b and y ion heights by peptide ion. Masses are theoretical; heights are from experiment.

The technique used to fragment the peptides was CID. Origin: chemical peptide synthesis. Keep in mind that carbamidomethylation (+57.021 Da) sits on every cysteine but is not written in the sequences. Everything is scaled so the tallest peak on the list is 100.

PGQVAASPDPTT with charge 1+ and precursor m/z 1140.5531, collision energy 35
(382.208 : 3) b4
(453.246 : 6) b5
(524.283 : 13) b6
(530.246 : 15) y5
(611.315 : 36) b7
(617.278 : 19) y6
(688.315 : 9) y7
(708.367 : 3) b8
(759.352 : 12) y8
(823.394 : 100) b9
(858.420 : 6) y9
(986.479 : 4) y10
(1021.495 : 23) b11
(1043.500 : 1) y11

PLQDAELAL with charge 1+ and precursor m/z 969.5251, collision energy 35
(339.203 : 16) b3
(454.230 : 32) b4
(525.267 : 11) b5
(654.309 : 29) b6
(759.388 : 3) y7
(767.393 : 66) b7
(838.430 : 100) b8

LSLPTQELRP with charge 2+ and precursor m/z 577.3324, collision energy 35
(201.123 : 6) b2
(272.172 : 10) y2
(314.207 : 6) b3
(385.256 : 11) y3
(420.732 : 53) y7^2
(477.274 : 86) y8^2
(514.298 : 14) y4
(519.801 : 100) b9^2
(520.790 : 3) y9^2
(640.366 : 3) b6
(642.357 : 6) y5
(743.405 : 1) y6
(769.409 : 3) b7
(840.457 : 92) y7
(882.493 : 4) b8
(953.541 : 18) y8
(1038.594 : 15) b9

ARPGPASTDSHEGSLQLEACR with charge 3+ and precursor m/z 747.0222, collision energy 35
(228.146 : 3) b2
(335.150 : 2) y2
(406.187 : 16) y3
(470.728 : 2) b10^2
(479.272 : 2) b5
(517.258 : 5) y9^2
(535.229 : 20) y4
(539.257 : 25) b11^2
(550.310 : 3) b6
(581.780 : 5) y10^2
(603.779 : 48) b12^2
(632.289 : 17) b13^2
(637.342 : 4) b7
(648.313 : 30) y5
(650.309 : 15) y11^2
(675.805 : 30) b14^2
(693.825 : 83) y12^2
(732.347 : 24) b15^2
(738.389 : 23) b8
(776.372 : 37) y6
(796.377 : 43) b16^2
(801.862 : 2) y14^2
(845.378 : 2) y15^2
(852.919 : 12) b17^2
(853.416 : 100) b9
(880.897 : 2) y16^2
(889.456 : 17) y7
(917.440 : 31) b18^2
(929.423 : 3) y17^2
(940.448 : 17) b10
(952.958 : 7) b19^2
(957.934 : 4) y18^2
(976.488 : 15) y8
(1006.461 : 44) y19^2
(1033.510 : 80) y9
(1077.507 : 9) b11
(1162.552 : 33) y10
(1299.611 : 1) y11
(1386.643 : 1) y12

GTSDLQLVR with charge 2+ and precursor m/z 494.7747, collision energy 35
(159.076 : 16) b2
(175.119 : 56) y1
(274.187 : 81) y2
(314.711 : 3) y5^2
(361.135 : 16) b4
(387.271 : 75) y3
(415.740 : 62) y7^2
(466.264 : 6) y8^2
(474.219 : 50) b5
(515.330 : 100) y4
(602.278 : 34) b6
(628.414 : 44) y5
(715.362 : 50) b7
(743.441 : 31) y6
(814.430 : 78) b8
(830.473 : 100) y7

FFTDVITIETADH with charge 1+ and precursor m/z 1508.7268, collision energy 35
(443.188 : 7) y4
(511.219 : 8) b4
(572.231 : 44) y5
(610.287 : 7) b5
(685.315 : 25) y6
(723.371 : 27) b6
(786.363 : 100) y7
(824.419 : 30) b7
(899.447 : 39) y8
(937.503 : 36) b8
(998.515 : 50) y9
(1066.546 : 27) b9
(1113.542 : 13) y10
(1167.593 : 17) b10
(1214.590 : 19) y11
(1238.630 : 15) b11
(1353.657 : 18) b12
(1361.658 : 3) y12